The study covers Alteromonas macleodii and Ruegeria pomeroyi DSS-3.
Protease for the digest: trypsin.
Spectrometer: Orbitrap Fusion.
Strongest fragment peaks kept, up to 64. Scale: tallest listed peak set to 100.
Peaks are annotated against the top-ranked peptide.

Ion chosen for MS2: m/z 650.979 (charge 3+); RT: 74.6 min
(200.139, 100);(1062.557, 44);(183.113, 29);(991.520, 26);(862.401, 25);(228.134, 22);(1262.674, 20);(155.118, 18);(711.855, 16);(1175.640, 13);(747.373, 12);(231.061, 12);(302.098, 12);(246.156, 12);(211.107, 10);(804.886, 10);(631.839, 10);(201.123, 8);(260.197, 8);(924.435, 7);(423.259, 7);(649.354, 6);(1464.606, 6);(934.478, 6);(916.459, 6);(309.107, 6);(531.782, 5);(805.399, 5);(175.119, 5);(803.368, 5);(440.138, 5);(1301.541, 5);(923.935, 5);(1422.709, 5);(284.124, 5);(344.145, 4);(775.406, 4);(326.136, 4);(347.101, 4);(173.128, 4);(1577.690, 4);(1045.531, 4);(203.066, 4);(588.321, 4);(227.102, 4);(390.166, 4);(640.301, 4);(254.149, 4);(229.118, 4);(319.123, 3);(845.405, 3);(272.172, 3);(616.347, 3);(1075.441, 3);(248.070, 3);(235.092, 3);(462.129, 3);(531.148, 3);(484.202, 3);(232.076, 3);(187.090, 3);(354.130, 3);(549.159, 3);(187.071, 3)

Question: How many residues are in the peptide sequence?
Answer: Its length is 17 residues.

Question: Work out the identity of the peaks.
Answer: y2 260.197, y3 423.259, y5 649.354, y8 991.520, y9 1062.557, y9^2 531.782, y10 1175.640, y10^2 588.321, y11 1262.674, y11^2 631.839, y12 1422.709, y12^2 711.855, y13^2 747.373, y14^2 804.886, y15^2 862.401, b2 228.134, y9-NH3 1045.531, b2-NH3 211.107, b3-NH3 326.136, a2 200.139, internal-SI-CO 173.128, internal-SI-H2O 183.113, internal-DA 187.071, internal-SI 201.123, internal-DD-CO 203.066, internal-PE 227.102, internal-LD 229.118, internal-DD 231.061, internal-AC[Carbamidomethyl] 232.076, internal-C[Carbamidomethyl]S 248.070, internal-DDA 302.098, internal-LDD 344.145, internal-DAC[Carbamidomethyl] 347.101, internal-PEY 390.166, internal-DDAC[Carbamidomethyl] 462.129

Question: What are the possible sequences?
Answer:
1) NLDDAC[Carbamidomethyl]SIAGERPEYIK 0.99

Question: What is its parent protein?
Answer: Lipoprotein, putative (SPO3414, Q5LMZ8, Ruegeria pomeroyi), residues 27 to 43.

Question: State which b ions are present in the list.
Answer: b2.